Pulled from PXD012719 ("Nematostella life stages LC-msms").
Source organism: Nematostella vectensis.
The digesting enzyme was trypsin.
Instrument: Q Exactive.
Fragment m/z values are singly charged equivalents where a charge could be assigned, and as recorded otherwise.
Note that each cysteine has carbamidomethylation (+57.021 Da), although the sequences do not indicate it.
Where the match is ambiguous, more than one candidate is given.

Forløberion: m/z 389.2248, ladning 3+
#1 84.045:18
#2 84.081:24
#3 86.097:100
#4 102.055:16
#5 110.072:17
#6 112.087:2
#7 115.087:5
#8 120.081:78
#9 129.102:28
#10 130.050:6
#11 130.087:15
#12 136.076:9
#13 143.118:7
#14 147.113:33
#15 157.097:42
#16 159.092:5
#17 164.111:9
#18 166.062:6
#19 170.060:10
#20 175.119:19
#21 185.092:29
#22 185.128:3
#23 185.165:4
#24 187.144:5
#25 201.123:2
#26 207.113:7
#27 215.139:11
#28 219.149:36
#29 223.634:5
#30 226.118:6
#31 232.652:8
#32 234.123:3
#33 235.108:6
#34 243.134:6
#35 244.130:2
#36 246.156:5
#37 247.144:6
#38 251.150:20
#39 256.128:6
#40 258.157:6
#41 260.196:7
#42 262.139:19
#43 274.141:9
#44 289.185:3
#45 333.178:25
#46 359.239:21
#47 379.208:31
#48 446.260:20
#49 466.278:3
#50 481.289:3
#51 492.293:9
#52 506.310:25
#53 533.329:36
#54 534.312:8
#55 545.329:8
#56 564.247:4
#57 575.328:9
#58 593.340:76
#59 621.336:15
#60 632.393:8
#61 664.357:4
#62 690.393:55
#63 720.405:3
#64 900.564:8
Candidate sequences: {"IHQLEVLADK": "confident"}
Chemical formula: C52H88N14O16
Monoisotopic mass: 1164.6503 Da
Matched intensity: 47%
Organism: Nematostella vectensis
Measured neutral mass: 1164.653 Da
Peptide ends: one end was not made by the enzyme
Residues the ladder does not order: I1-H2
Annotation:
#1 84.045:18 [imm E-H2O]
#2 84.081:24 [imm K-NH3]
#3 86.097:100 [imm L/I]
#4 102.055:16 [imm E]
#5 110.072:17 [imm H]
#6 112.087:2 [unknown]
#7 115.087:5 [unknown]
#8 120.081:78 [unknown]
#9 129.102:28 [y1-H2O]
#10 130.050:6 [unknown]
#11 130.087:15 [y1-NH3]
#12 136.076:9 [unknown]
#13 143.118:7 [unknown]
#14 147.113:33 [y1]
#15 157.097:42 [unknown]
#16 159.092:5 [unknown]
#17 164.111:9 [unknown]
#18 166.062:6 [unknown]
#19 170.060:10 [unknown]
#20 175.119:19 [unknown]
#21 185.092:29 [unknown]
#22 185.128:3 [unknown]
#23 185.165:4 [unknown]
#24 187.144:5 [unknown]
#25 201.123:2 [unknown]
#26 207.113:7 [unknown]
#27 215.139:11 [unknown]
#28 219.149:36 [unknown]
#29 223.634:5 [y4 2+]
#30 226.118:6 [unknown]
#31 232.652:8 [unknown]
#32 234.123:3 [unknown]
#33 235.108:6 [unknown]
#34 243.134:6 [unknown]
#35 244.130:2 [y2-H2O]
#36 246.156:5 [unknown]
#37 247.144:6 [unknown]
#38 251.150:20 [b2]
#39 256.128:6 [unknown]
#40 258.157:6 [unknown]
#41 260.196:7 [unknown]
#42 262.139:19 [y2]
#43 274.141:9 [unknown]
#44 289.185:3 [unknown]
#45 333.178:25 [y3]
#46 359.239:21 [unknown]
#47 379.208:31 [b3]
#48 446.260:20 [y4]
#49 466.278:3 [unknown]
#50 481.289:3 [unknown]
#51 492.293:9 [b4]
#52 506.310:25 [unknown]
#53 533.329:36 [unknown]
#54 534.312:8 [unknown]
#55 545.329:8 [y5]
#56 564.247:4 [unknown]
#57 575.328:9 [unknown]
#58 593.340:76 [a5]
#59 621.336:15 [b5]
#60 632.393:8 [unknown]
#61 664.357:4 [unknown]
#62 690.393:55 [unknown]
#63 720.405:3 [b6]
#64 900.564:8 [unknown]